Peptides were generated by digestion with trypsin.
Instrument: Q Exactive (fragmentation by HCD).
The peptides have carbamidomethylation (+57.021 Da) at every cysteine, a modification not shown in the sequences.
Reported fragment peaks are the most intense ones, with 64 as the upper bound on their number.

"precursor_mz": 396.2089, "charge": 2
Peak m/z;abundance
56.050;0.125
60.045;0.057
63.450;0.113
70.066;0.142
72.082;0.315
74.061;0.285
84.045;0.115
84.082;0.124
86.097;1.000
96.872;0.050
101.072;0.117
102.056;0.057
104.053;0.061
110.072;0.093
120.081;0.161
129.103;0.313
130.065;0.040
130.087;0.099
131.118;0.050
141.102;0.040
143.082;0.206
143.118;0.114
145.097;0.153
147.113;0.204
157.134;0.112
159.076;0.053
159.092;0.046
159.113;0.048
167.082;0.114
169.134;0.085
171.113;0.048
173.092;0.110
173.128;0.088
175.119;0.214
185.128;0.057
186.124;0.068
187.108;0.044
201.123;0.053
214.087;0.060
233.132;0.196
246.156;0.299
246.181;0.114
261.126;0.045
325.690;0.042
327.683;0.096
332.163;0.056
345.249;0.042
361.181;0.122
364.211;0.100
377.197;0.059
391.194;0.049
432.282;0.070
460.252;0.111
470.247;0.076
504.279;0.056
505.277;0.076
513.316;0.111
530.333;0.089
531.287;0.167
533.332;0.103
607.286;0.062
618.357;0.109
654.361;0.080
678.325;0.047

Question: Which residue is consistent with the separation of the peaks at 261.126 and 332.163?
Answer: The gap is 71.037, which matches alanine (A), residue mass 71.037.

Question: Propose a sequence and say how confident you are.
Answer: M(ox)LAVDAR
Probability: 98%

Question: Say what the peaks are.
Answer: {"imm(V)": 72.082, "imm(L/I)": 86.097, "imm(M)": 104.053, "y1": 175.119, "a2": 233.132, "y2": 246.156, "b2": 261.126, "b3": 332.163, "y3": 361.181, "y4": 460.252, "y5": 531.287}

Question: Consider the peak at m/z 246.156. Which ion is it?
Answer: The peak at m/z 246.156 comes from y2, that is, the last 2 residues (AR), charge 1+.

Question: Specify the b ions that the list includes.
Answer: b2 and b3.

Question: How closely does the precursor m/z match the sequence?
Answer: That is an error of +3.2 ppm, since the calculated m/z is 396.2076.